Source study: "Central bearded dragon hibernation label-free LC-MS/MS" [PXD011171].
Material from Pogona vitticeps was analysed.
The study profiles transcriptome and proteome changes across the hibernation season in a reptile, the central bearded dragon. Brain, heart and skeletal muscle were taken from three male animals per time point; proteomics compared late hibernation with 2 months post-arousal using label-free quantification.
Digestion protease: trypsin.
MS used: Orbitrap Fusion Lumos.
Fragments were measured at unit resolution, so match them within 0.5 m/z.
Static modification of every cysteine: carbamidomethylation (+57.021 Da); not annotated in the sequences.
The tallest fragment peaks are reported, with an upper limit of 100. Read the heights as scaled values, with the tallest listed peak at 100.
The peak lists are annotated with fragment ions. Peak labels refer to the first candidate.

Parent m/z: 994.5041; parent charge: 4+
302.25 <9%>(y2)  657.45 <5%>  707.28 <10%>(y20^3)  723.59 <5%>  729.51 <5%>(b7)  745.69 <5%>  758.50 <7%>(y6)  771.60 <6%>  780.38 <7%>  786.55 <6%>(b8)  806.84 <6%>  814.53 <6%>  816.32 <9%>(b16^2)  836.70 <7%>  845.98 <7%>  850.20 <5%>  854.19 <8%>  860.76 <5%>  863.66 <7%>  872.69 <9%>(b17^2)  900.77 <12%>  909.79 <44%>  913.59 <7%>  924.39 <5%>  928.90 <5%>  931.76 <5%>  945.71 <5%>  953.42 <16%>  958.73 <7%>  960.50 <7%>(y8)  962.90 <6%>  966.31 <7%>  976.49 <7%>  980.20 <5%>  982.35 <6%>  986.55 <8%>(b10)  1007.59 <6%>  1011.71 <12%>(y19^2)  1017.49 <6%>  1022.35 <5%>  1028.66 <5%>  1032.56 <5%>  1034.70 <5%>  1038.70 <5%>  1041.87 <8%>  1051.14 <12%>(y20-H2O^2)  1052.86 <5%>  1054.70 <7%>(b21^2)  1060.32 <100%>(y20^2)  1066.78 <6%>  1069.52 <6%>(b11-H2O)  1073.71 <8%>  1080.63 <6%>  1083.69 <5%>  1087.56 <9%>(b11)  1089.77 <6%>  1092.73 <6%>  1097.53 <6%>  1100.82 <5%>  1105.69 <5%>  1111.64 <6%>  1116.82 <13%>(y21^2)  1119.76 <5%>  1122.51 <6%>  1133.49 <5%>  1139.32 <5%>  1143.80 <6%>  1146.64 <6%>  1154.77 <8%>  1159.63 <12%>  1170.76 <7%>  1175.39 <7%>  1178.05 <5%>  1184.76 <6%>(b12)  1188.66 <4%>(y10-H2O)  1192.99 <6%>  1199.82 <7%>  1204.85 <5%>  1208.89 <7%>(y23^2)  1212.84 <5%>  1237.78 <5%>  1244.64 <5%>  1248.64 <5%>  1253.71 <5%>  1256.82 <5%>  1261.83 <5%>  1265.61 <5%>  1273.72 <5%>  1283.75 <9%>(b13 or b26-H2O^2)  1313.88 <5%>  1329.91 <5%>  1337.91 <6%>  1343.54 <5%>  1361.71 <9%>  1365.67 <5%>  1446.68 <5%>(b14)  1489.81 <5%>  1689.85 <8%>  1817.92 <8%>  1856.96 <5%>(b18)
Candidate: ATKSPDEGAETPVYLALLPPGANGPHGQFVSDKTVQPW (firm)
Mods: none
Elemental formula: C180H272N46O56
Calculated monoisotopic mass: 3973.9850 Da
Error: +0.6 ppm
Explained intensity: 34%
Bond coverage: 15 of 37
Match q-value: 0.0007
Source protein: carbonyl reductase (NADPH) (LOC110076821, A0A6J0T904)
Organism: Pogona vitticeps
Order not fixed by the main ion series: A1-E7, A9-E10, V13-Y14, P20-G21, A22-V30, S31-D32, K33-Q36, P37-W38